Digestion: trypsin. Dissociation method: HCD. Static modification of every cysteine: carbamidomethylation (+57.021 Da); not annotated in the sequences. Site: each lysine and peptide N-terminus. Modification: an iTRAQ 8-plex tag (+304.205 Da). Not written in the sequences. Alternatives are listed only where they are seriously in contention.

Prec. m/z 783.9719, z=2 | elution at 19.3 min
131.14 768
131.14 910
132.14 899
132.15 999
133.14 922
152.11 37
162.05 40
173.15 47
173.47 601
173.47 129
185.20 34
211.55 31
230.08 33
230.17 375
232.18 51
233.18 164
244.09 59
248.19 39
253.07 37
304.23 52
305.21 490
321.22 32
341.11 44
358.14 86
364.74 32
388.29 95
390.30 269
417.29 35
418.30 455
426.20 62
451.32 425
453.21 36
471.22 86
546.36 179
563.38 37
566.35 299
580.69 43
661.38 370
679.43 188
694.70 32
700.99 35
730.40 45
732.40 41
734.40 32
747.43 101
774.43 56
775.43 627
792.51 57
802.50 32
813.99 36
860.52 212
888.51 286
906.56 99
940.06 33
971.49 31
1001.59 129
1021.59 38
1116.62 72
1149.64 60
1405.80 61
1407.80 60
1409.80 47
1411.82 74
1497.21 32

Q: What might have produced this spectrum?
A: LQDNIIDK [near certain]

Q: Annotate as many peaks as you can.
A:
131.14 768 n/a
131.14 910 n/a
132.14 899 n/a
132.15 999 n/a
133.14 922 n/a
152.11 37 n/a
162.05 40 n/a
173.15 47 n/a
173.47 601 n/a
173.47 129 n/a
185.20 34 n/a
211.55 31 n/a
230.08 33 n/a
230.17 375 n/a
232.18 51 n/a
233.18 164 n/a
244.09 59 n/a
248.19 39 n/a
253.07 37 n/a
304.23 52 n/a
305.21 490 intact tag
321.22 32 n/a
341.11 44 n/a
358.14 86 internal QDN
364.74 32 n/a
388.29 95 n/a
390.30 269 a1+
417.29 35 n/a
418.30 455 b1+
426.20 62 n/a
451.32 425 y1+
453.21 36 n/a
471.22 86 internal QDNI
546.36 179 b2+
563.38 37 n/a
566.35 299 y2+
580.69 43 n/a
661.38 370 b3+
679.43 188 y3+
694.70 32 n/a
700.99 35 n/a
730.40 45 n/a
732.40 41 n/a
734.40 32 n/a
747.43 101 a4+
774.43 56 n/a
775.43 627 b4+
792.51 57 y4+
802.50 32 n/a
813.99 36 n/a
860.52 212 a5+
888.51 286 b5+
906.56 99 y5+
940.06 33 n/a
971.49 31 n/a
1001.59 129 b6+
1021.59 38 y6+
1116.62 72 b7+
1149.64 60 y7+
1405.80 61 n/a
1407.80 60 n/a
1409.80 47 n/a
1411.82 74 n/a
1497.21 32 n/a

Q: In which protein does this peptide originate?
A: LSM complex subunit LSM4 (LSM4, P40070), residues 81 to 88.

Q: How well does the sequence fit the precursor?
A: The mass error is +3.5 ppm, as the calculated m/z is 783.9692.

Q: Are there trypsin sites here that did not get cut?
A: Zero.

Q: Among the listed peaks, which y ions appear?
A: y1, y2, y3, y4, y5, y6 and y7.